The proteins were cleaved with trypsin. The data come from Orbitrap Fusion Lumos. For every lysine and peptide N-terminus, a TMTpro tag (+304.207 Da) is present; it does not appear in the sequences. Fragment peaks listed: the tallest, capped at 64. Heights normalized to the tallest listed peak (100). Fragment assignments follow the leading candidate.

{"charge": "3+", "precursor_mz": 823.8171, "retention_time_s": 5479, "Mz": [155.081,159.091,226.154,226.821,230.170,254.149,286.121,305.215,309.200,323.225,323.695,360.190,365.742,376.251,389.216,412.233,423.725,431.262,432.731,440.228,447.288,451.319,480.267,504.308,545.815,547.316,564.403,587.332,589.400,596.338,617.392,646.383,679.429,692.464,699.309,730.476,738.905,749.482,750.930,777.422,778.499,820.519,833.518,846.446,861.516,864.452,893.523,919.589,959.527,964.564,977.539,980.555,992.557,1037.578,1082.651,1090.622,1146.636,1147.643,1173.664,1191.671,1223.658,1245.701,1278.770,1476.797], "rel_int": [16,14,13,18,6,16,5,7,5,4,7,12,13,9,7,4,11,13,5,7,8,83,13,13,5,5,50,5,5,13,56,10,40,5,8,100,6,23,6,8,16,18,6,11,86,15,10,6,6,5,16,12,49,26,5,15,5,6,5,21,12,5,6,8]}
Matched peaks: 451.319 -> y1 +K | 564.403 -> y2 +L | 692.464 -> y3 +Q | 749.482 -> y4 +G | 820.519 -> y5 +A | 919.589 -> y6 +V | 1082.651 -> y7 +Y | 1278.770 -> y9 +PV | 547.316 -> b2 +QN | 646.383 -> b3 +V | 777.422 -> b4 +M | 864.452 -> b5 +S | 977.539 -> b6 +L | 1090.622 -> b7 +L | 1191.671 -> b8 +T | 846.446 -> b5-H2O | 959.527 -> b6-H2O | 1173.664 -> b8-H2O | 360.190 -> int PVY | 305.215 -> tag ion
Top hit: QNVMSLLTPVYVAGQLK
Match probability: 0.99
Runners-up: -
Modifications: only the fixed ones
Molecular formula: C100[13C]14H191N23[15N]4O30S
Calculated mass: 2468.4322 Da
Precursor mass error: -1.1 ppm
Share of listed intensity explained: 32%
Backbone bonds with an ion: 14 of 16
Neutral mass: 2468.429 Da
Looks chimeric with: AAGLLMMPGVWGSDVDIK, charge 3, m/z 823.46; its peaks: 447.288 -> b2 | 504.308 -> b3 | 617.392 -> b4 | 679.429 -> y3 | 730.476 -> b5 | 778.499 -> y4 | 861.516 -> b6 | 893.523 -> y5 | 980.555 -> y6 | 992.557 -> b7 | 1037.578 -> y7 | 1146.636 -> b9 | 1223.658 -> y8 | 1245.701 -> b10 | 1476.797 -> y11